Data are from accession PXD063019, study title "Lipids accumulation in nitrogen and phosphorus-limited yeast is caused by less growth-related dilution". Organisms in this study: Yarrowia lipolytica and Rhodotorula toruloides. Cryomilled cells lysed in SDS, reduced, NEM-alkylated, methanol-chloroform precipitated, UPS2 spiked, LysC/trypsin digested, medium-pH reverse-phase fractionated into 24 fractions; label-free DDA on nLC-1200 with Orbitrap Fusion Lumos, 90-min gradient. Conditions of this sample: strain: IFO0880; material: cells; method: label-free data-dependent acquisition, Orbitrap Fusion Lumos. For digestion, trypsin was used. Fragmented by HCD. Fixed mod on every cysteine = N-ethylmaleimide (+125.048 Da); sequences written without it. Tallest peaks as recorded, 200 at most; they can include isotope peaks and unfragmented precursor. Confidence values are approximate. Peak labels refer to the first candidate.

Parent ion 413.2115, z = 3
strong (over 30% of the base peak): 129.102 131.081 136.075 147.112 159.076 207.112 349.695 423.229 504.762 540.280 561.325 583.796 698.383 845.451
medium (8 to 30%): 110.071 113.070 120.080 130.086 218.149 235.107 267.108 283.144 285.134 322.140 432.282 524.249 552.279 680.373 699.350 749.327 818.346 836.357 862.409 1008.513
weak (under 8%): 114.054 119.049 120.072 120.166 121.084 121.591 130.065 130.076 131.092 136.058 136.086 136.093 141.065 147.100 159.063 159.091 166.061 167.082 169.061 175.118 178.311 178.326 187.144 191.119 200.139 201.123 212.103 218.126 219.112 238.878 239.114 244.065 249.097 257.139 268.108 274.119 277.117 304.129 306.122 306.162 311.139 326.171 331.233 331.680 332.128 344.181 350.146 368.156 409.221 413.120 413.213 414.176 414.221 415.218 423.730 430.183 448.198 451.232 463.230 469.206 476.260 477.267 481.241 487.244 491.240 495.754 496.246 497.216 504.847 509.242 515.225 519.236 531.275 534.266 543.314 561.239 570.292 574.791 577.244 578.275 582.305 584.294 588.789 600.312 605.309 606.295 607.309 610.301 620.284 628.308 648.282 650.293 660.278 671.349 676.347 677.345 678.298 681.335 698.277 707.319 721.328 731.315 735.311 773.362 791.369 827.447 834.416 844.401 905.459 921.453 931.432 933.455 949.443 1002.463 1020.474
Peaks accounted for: y1 +K (147.112) | y2 +A (218.149) | y3 +L (331.233) | y4 +T (432.282) | y5 +E (561.325) | y6 +H (698.383) | y6 2+ (349.695) | y7 +F (845.451) | y7 2+ (423.229) | y8 +Y (1008.513) | y8 2+ (504.762) | y9 2+ +A (540.280) | y10 2+ +S (583.796) | b2 +AS (159.076) | b9 (1020.474) | y1-H2O (129.102) | y1-NH3 (130.086) | y2-H2O (200.139) | y2-NH3 (201.123) | y5-H2O (543.314) | y6-H2O (680.373) | y7-H2O (827.447) | y8-H2O 2+ (495.754) | y8-NH3 2+ (496.246) | y9-H2O 2+ (531.275) | y10-H2O 2+ (574.791) | b2-H2O (141.065) | b3-H2O (212.103) | b9-H2O (1002.463) | a2 (131.081) | prec 3+ (413.213) | int AY-CO (207.112) | int AY (235.107) | int HE-CO (239.114) | int HE-H2O (249.097) | int FH-CO (257.139) | int HE (267.108) | int YF-CO (283.144) | int FH (285.134) | int SAY-H2O (304.129) | int YF (311.139) | int SAY (322.140) | int ETL-H2O (326.171) | int ETL (344.181) | int HET-H2O (350.146) | int HET (368.156) | int FHE (414.176) | int ETLA (415.218) | int YFH (448.198) | int SAYF (469.206) | int HETL (481.241) | int FHET (515.225) | int AYFH (519.236) | int YFHE (577.244) | immonium H (110.071) | immonium F (120.080) | immonium Y (136.075) | immonium F M+1 (121.084) | y7 2+ M+1 (423.730) | y10 2+ M+1 (584.294)
Top candidate: ASAYFHETLAK
Confidence: near certain
Chemical formula: C57H84N14O17
Theoretical neutral mass: 1236.6139 Da
Error: -1.0 ppm
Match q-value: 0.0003